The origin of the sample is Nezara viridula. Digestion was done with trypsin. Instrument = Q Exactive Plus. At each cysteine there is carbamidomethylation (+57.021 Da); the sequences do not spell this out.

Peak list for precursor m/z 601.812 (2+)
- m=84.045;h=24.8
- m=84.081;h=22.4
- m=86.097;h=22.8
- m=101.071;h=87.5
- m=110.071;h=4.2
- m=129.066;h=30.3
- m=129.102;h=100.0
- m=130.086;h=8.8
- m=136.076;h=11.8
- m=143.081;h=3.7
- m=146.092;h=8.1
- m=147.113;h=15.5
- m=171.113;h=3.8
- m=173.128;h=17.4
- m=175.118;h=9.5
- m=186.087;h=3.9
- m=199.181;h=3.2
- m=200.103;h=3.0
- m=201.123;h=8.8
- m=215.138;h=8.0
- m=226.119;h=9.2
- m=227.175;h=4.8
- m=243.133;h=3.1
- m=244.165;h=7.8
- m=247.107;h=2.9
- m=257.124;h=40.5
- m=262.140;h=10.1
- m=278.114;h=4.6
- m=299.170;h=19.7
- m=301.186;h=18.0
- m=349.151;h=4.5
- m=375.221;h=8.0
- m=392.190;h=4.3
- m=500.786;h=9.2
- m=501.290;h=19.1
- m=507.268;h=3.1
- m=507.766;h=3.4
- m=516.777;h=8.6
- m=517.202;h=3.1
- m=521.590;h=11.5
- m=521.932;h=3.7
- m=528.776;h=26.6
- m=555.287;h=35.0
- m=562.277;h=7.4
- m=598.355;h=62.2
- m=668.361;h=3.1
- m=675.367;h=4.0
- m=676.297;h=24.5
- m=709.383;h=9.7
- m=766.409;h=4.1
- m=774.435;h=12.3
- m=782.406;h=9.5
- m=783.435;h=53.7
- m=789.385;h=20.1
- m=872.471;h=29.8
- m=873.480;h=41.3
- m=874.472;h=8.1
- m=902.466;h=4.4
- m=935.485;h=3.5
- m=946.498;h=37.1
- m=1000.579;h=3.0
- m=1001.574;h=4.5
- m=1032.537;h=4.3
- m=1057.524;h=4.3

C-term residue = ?
Lysine [K].

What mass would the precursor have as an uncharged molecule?
A neutral mass of 1201.609 Da follows from (m/z − 1.00728) × 2.

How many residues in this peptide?
Residue count: 12.

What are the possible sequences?
GAQYGQPSIGPK, almost certain

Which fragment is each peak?
129.102 y1-H2O; 101.071 a2; 598.355 y6; 783.435 y8; 257.124 b3; 946.498 y9; 129.066 b2; 528.776 y10-H2O^2; 84.045 immonium Q-NH3; 86.097 immonium L/I; 84.081 immonium K-NH3; 301.186 y3; 173.128 internal SI-CO; 147.113 y1; 136.076 immonium Y; 709.383 y7-NH3; 226.119 internal QP; 130.086 y1-NH3; 201.123 internal SI; 244.165 y2; 349.151 internal QYG; 1057.524 y10-NH3; 766.409 y8-NH3; 186.087 internal GQ; 200.103 internal AQ
Looks chimeric with: VAQILGSGGNER, 2+, precursor 600.82. Ions: 171.113 b2; 175.118 y1; 299.170 b3; 676.297 y7; 789.385 y8; 902.466 y9